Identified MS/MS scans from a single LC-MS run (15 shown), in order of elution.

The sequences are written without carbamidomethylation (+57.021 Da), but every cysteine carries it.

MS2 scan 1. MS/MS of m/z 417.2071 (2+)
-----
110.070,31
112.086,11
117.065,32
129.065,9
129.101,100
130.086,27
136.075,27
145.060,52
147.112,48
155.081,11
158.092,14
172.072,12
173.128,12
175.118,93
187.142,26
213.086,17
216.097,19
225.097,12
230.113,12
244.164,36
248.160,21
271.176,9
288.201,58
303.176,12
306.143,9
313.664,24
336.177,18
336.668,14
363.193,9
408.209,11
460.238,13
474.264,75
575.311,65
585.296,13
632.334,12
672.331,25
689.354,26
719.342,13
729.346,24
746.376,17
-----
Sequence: SGNTGELR - 99%
Calculated mass: 832.4039 Da
Protein: Gamma-interferon-inducible protein 16 (IFI16, Q16666)
Position in protein: 744-751
Observed mass: 832.400 Da
Ions assigned:
m/z 112.086: imm(R-NH3)
m/z 117.065: a2
m/z 145.060: b2
m/z 158.092: y1-NH3
m/z 172.072: int. GN
m/z 175.118: y1
m/z 216.097: int. NT
m/z 271.176: y2-NH3
m/z 288.201: y2
m/z 336.177: y6-H2O^2
m/z 336.668: y6-NH3^2
m/z 474.264: y4
m/z 575.311: y5
m/z 672.331: y6-NH3
m/z 689.354: y6
m/z 729.346: y7-NH3
m/z 746.376: y7

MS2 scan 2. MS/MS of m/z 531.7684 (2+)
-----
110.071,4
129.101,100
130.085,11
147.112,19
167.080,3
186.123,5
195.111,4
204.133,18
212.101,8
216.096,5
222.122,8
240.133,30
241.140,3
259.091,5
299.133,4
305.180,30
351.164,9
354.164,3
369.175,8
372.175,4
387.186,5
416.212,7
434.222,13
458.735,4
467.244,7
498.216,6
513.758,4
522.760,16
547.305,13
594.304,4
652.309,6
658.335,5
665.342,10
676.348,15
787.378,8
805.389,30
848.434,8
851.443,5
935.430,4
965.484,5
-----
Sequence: EKEELETGK - 99%
Calculated mass: 1061.5241 Da
Protein: Eukaryotic translation initiation factor 5B (EIF5B, O60841)
Position in protein: 255-263
Observed mass: 1061.522 Da
Ions assigned:
m/z 129.101: y1-H2O
m/z 130.085: y1-NH3
m/z 147.112: y1
m/z 186.123: y2-H2O
m/z 204.133: y2
m/z 240.133: b2-H2O
m/z 259.091: int. EE
m/z 305.180: y3
m/z 354.164: int. EEL-H2O
m/z 369.175: b3-H2O
m/z 372.175: int. EEL
m/z 387.186: b3
m/z 416.212: y4-H2O
m/z 434.222: y4
m/z 458.735: y8-NH3^2
m/z 467.244: y8^2
m/z 498.216: b4-H2O
m/z 522.760: p-H2O^2
m/z 547.305: y5
m/z 658.335: y6-H2O
m/z 676.348: y6
m/z 787.378: y7-H2O
m/z 805.389: y7

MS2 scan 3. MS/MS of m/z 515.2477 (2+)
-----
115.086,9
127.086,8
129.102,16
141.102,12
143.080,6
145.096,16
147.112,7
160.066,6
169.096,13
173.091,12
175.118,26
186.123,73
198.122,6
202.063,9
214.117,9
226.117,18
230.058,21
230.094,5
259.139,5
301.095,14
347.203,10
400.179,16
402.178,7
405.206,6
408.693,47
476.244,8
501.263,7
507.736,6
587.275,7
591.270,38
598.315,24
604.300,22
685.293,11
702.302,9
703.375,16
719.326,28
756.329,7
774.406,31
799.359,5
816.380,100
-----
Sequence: NVPQGETER - 99%
Calculated mass: 1028.4887 Da
Protein: E3 ubiquitin-protein ligase RBBP6 (RBBP6, Q7Z6E9)
Position in protein: 785-793
Observed mass: 1028.481 Da
Ions assigned:
m/z 175.118: y1
m/z 186.123: a2
m/z 198.122: int. PQ-CO
m/z 214.117: b2
m/z 226.117: int. PQ
m/z 400.179: y7-NH3^2
m/z 405.206: y3
m/z 408.693: y7^2
m/z 591.270: y5
m/z 702.302: y6-NH3
m/z 719.326: y6
m/z 799.359: y7-NH3
m/z 816.380: y7

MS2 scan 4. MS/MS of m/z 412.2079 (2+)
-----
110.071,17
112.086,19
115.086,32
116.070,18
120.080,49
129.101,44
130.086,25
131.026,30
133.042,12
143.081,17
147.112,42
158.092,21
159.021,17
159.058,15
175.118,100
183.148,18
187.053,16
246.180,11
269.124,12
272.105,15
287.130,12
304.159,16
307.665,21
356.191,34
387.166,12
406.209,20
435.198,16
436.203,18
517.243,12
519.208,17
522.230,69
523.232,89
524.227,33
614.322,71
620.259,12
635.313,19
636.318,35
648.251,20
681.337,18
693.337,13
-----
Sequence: AAFQGAMK - 90%
Calculated mass: 822.4058 Da
Protein: Retinoic acid-induced protein 1 (RAI1, Q7Z5J4)
Position in protein: 1308-1315
Observed mass: 822.401 Da
Ions assigned:
m/z 115.086: a2
m/z 120.080: imm(F)
m/z 129.101: y1-H2O
m/z 130.086: y1-NH3
m/z 143.081: b2
m/z 147.112: y1
m/z 406.209: y4
m/z 517.243: y5-NH3
m/z 681.337: y6

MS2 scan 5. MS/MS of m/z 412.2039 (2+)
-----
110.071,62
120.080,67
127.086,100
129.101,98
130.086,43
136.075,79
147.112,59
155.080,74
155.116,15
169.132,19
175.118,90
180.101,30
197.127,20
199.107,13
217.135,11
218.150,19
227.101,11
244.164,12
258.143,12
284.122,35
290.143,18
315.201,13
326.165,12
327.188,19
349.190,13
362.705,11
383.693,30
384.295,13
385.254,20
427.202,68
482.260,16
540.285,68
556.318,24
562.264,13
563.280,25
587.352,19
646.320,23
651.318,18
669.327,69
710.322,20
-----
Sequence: LM(ox)DVMAK - 90%
Calculated mass: 822.3979 Da
Protein: Splicing factor 3A subunit 3 (SF3A3, Q12874)
Position in protein: 18-24
Observed mass: 822.393 Da
Ions assigned:
m/z 129.101: y1-H2O
m/z 130.086: y1-NH3
m/z 147.112: y1
m/z 197.127: b2-CH4SO
m/z 218.150: y2
m/z 349.190: y3
m/z 563.280: y5
m/z 646.320: y6-CH4SO
m/z 710.322: y6

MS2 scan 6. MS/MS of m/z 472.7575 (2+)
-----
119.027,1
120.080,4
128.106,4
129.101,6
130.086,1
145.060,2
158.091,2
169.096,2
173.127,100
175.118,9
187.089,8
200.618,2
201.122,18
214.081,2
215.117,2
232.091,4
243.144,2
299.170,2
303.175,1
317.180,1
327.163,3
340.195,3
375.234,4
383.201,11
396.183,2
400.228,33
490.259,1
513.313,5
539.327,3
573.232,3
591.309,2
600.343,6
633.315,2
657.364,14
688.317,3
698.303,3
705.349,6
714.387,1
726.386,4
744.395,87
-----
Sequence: SISGSIPAGR - 99%
Calculated mass: 943.5087 Da
Protein: Protein SPT2 homolog (SPTY2D1, Q68D10)
Position in protein: 495-504
Observed mass: 943.500 Da
Ions assigned:
m/z 145.060: int. SG
m/z 158.091: y1-NH3
m/z 169.096: int. PA
m/z 173.127: a2
m/z 175.118: y1
m/z 201.122: b2
m/z 214.081: int. SGS-H2O
m/z 232.091: int. SGS
m/z 303.175: y3
m/z 327.163: b4-H2O
m/z 383.201: y4-NH3
m/z 400.228: y4
m/z 513.313: y5
m/z 600.343: y6
m/z 657.364: y7
m/z 726.386: y8-H2O
m/z 744.395: y8

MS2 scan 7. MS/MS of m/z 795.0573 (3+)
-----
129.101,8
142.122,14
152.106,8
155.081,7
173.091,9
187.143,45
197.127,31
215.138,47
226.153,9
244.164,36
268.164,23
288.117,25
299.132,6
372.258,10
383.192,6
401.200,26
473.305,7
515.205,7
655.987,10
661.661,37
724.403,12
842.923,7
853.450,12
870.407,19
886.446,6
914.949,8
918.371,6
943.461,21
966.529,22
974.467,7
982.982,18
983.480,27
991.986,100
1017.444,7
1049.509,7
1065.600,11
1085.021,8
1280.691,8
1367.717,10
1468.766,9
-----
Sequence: LTADPGGSSETSSQVLENHTKPK - 99%
Calculated mass: 2382.1663 Da
Protein: DNA repair protein complementing XP-C cells (XPC, Q01831)
Position in protein: 339-361
Observed mass: 2382.150 Da
Ions assigned:
m/z 129.101: y1-H2O
m/z 155.081: int. PG
m/z 173.091: int. TA
m/z 187.143: a2
m/z 197.127: b2-H2O
m/z 215.138: b2
m/z 226.153: y2-H2O
m/z 244.164: y2
m/z 268.164: b3-H2O
m/z 288.117: int. TAD
m/z 299.132: int. PGGS
m/z 372.258: y3
m/z 383.192: b4-H2O
m/z 401.200: b4
m/z 473.305: y4
m/z 515.205: int. PGGSSE
m/z 724.403: y6
m/z 842.923: y15^2
m/z 853.450: y7
m/z 886.446: y16^2
m/z 914.949: y17^2
m/z 943.461: y18^2
m/z 966.529: y8
m/z 982.982: y19-H2O^2
m/z 983.480: y19-NH3^2
m/z 991.986: y19^2
m/z 1065.600: y9
m/z 1085.021: y21^2
m/z 1280.691: y11
m/z 1367.717: y12
m/z 1468.766: y13

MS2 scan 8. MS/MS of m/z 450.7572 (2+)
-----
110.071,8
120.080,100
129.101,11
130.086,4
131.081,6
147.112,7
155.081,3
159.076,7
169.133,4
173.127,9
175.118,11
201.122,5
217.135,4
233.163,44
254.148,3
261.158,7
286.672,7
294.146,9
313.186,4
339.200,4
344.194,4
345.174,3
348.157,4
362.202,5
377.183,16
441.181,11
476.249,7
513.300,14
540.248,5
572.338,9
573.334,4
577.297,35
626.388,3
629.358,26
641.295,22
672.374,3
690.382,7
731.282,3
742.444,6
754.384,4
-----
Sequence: ASLGPLQSK - 99%
Calculated mass: 899.5076 Da
Protein: Zinc finger protein 280C (ZNF280C, Q8ND82)
Position in protein: 514-522
Observed mass: 899.500 Da
Ions assigned:
m/z 129.101: y1-H2O
m/z 130.086: y1-NH3
m/z 131.081: a2
m/z 147.112: y1
m/z 159.076: b2
m/z 254.148: b3-H2O
m/z 286.672: y5^2
m/z 344.194: y3-H2O
m/z 345.174: y3-NH3
m/z 362.202: y3
m/z 572.338: y5
m/z 629.358: y6
m/z 742.444: y7

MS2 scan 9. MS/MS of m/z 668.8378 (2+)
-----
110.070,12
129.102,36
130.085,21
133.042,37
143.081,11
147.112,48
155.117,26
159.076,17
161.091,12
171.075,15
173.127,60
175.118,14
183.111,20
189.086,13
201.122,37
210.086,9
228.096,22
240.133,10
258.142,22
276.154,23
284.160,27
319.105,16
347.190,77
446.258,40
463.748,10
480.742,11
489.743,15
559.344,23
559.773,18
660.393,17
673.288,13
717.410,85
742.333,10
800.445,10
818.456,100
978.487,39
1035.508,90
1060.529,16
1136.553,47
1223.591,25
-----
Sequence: LSTGCTGTLVAEK - 99%
Calculated mass: 1335.6704 Da
Protein: Serine protease 23 (PRSS23, O95084)
Position in protein: 156-168
Observed mass: 1335.661 Da
Ions assigned:
m/z 129.102: y1-H2O
m/z 130.085: y1-NH3
m/z 133.042: imm(C(cam))
m/z 147.112: y1
m/z 159.076: int. TG
m/z 161.091: int. ST-CO
m/z 171.075: int. ST-H2O
m/z 173.127: a2
m/z 183.111: b2-H2O
m/z 189.086: int. ST
m/z 201.122: b2
m/z 258.142: y2-H2O
m/z 276.154: y2
m/z 284.160: b3-H2O
m/z 319.105: int. TGC
m/z 347.190: y3
m/z 446.258: y4
m/z 480.742: y9-H2O^2
m/z 489.743: y9^2
m/z 559.344: y5
m/z 559.773: y11-H2O^2
m/z 660.393: y6
m/z 717.410: y7
m/z 800.445: y8-H2O
m/z 818.456: y8
m/z 978.487: y9
m/z 1035.508: y10
m/z 1136.553: y11
m/z 1223.591: y12

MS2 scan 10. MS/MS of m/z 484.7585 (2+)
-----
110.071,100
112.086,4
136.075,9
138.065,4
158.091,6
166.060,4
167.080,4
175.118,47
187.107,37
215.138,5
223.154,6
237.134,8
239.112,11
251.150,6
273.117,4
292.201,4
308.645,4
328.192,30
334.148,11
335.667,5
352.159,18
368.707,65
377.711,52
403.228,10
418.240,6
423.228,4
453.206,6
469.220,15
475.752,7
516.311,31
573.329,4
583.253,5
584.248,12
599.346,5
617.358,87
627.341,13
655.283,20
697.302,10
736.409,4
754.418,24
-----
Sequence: DVHTLLDR - 99%
Calculated mass: 967.5087 Da
Protein: Exosome complex component RRP41 (EXOSC4, Q9NPD3)
Position in protein: 223-230
Observed mass: 967.502 Da
Ions assigned:
m/z 110.071: imm(H)
m/z 112.086: imm(R-NH3)
m/z 158.091: y1-NH3
m/z 175.118: y1
m/z 187.107: a2
m/z 215.138: int. TL
m/z 237.134: int. VH
m/z 239.112: int. HT
m/z 273.117: y2-NH3
m/z 334.148: b3-H2O
m/z 352.159: b3
m/z 368.707: y6-H2O^2
m/z 377.711: y6^2
m/z 403.228: y3
m/z 418.240: y7-H2O^2
m/z 453.206: b4
m/z 475.752: p-H2O^2
m/z 516.311: y4
m/z 599.346: y5-H2O
m/z 617.358: y5
m/z 736.409: y6-H2O
m/z 754.418: y6
Probable second peptide in the scan: HIM(ox)GQNVADYMR/3 at m/z 484.22, with b2 251.150, y3 469.220, y4 584.248, y5 655.283, b6 697.302

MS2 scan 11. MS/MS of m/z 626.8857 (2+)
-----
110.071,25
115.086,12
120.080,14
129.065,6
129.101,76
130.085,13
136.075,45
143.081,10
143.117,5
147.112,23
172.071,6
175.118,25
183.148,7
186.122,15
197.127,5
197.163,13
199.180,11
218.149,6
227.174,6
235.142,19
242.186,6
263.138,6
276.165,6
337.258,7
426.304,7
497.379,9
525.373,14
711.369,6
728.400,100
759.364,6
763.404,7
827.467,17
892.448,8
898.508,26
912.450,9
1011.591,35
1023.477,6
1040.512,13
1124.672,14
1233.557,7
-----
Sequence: KLLAVPAANTVR - 99%
Calculated mass: 1251.7663 Da
Protein: Fibroblast growth factor receptor 3 (FGFR3, P22607)
Position in protein: 162-173
Observed mass: 1251.757 Da
Ions assigned:
m/z 175.118: y1
m/z 242.186: b2
m/z 337.258: b3-H2O
m/z 426.304: b4
m/z 497.379: a5
m/z 525.373: b5
m/z 711.369: y7-NH3
m/z 728.400: y7
m/z 827.467: y8
m/z 898.508: y9
m/z 1011.591: y10
m/z 1124.672: y11

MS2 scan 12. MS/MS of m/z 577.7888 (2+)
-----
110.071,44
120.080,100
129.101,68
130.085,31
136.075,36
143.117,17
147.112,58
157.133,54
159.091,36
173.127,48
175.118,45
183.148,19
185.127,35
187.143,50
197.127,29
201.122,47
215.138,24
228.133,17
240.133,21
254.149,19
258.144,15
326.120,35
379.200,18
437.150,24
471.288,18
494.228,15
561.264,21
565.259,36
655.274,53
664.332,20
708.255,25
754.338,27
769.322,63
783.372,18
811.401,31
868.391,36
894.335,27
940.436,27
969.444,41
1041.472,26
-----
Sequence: LTEFVADMTK - 99%
Calculated mass: 1153.5689 Da
Protein: Nucleosome-remodeling factor subunit BPTF (BPTF, Q12830)
Position in protein: 2989-2998
Observed mass: 1153.563 Da
Ions assigned:
m/z 120.080: imm(F)
m/z 129.101: y1-H2O
m/z 130.085: y1-NH3
m/z 147.112: y1
m/z 187.143: a2
m/z 197.127: b2-H2O
m/z 215.138: b2
m/z 379.200: y3
m/z 494.228: y4
m/z 565.259: y5
m/z 664.332: y6
m/z 811.401: y7
m/z 940.436: y8
m/z 1041.472: y9

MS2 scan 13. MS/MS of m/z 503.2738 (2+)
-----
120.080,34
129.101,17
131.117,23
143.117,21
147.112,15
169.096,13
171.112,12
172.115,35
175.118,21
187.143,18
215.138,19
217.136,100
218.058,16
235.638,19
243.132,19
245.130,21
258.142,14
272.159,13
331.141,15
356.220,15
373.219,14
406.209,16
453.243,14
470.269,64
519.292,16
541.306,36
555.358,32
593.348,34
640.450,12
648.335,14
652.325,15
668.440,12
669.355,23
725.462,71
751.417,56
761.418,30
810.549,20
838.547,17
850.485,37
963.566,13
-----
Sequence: MILEIMQK - 99%
Calculated mass: 1004.5399 Da
Protein: Insulin-like growth factor 2 mRNA-binding protein 2 (IGF2BP2, Q9Y6M1)
Position in protein: 257-264
Observed mass: 1004.533 Da
Ions assigned:
m/z 129.101: y1-H2O
m/z 147.112: y1
m/z 217.136: a2
m/z 245.130: b2
m/z 258.142: y2-NH3
m/z 406.209: y3
m/z 519.292: y4
m/z 648.335: y5
m/z 761.418: y6
Probable second peptide in the scan: RLATLLGLQAPPTR/3 at m/z 502.97, with y1 175.118, y3 373.219, y4 470.269, y5 541.306, b5 555.358, b6 668.440, b7 725.462, b8 838.547

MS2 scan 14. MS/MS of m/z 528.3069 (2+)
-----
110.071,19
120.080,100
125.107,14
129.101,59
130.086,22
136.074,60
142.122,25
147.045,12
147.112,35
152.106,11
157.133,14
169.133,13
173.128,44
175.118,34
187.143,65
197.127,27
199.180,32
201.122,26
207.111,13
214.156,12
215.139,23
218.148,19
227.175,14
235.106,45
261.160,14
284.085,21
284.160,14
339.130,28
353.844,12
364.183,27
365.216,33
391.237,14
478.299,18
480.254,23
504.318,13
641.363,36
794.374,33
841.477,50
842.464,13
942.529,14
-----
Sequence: LTSLYLFAK - 99%
Calculated mass: 1054.6063 Da
Protein: Meiosis regulator and mRNA stability factor 1 (MARF1, Q9Y4F3)
Position in protein: 1484-1492
Observed mass: 1054.599 Da
Ions assigned:
m/z 120.080: imm(F)
m/z 129.101: y1-H2O
m/z 130.086: y1-NH3
m/z 136.074: imm(Y)
m/z 147.112: y1
m/z 187.143: a2
m/z 197.127: b2-H2O
m/z 201.122: y2-NH3
m/z 215.139: b2
m/z 218.148: y2
m/z 261.160: int. LF
m/z 284.160: b3-H2O
m/z 364.183: int. SLY
m/z 365.216: y3
m/z 478.299: y4
m/z 641.363: y5
m/z 841.477: y7
m/z 942.529: y8

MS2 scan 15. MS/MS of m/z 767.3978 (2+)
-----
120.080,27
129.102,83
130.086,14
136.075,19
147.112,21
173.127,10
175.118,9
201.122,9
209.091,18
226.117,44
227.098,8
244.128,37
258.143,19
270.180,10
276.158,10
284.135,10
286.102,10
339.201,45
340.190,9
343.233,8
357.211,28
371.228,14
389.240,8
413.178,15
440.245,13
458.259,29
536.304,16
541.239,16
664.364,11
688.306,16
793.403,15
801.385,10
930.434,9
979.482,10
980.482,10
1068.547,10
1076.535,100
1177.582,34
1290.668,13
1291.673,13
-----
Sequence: DKLTPWEQFLEK - 99%
Calculated mass: 1532.7875 Da
Protein: ESF1 homolog (ESF1, Q9H501)
Position in protein: 627-638
Observed mass: 1532.781 Da
Ions assigned:
m/z 120.080: imm(F)
m/z 129.102: y1-H2O
m/z 130.086: y1-NH3
m/z 147.112: y1
m/z 226.117: b2-H2O
m/z 227.098: b2-NH3
m/z 244.128: b2
m/z 258.143: y2-H2O
m/z 284.135: int. PW
m/z 339.201: b3-H2O
m/z 343.233: int. KLT
m/z 357.211: b3
m/z 371.228: y3-H2O
m/z 389.240: y3
m/z 413.178: int. PWE
m/z 440.245: b4-H2O
m/z 458.259: b4
m/z 536.304: y4
m/z 541.239: int. PWEQ
m/z 664.364: y5
m/z 688.306: int. PWEQF
m/z 793.403: y6
m/z 801.385: int. PWEQFL
m/z 979.482: y7
m/z 980.482: b8-H2O
m/z 1076.535: y8
m/z 1177.582: y9
m/z 1290.668: y10
m/z 1291.673: y10 isotope

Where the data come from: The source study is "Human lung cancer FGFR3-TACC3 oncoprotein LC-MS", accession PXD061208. The sample derives from Homo sapiens. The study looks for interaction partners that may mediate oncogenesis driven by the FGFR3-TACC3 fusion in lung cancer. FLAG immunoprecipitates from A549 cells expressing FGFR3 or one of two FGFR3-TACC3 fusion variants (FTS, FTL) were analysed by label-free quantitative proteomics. Sample conditions: strain: A549; material: cell lysate immunoprecipitate; extract: anti-FLAG immunoprecipitation. The peptides result from digestion with trypsin. MS/MS on Orbitrap Exploris 480, fragmentation by HCD.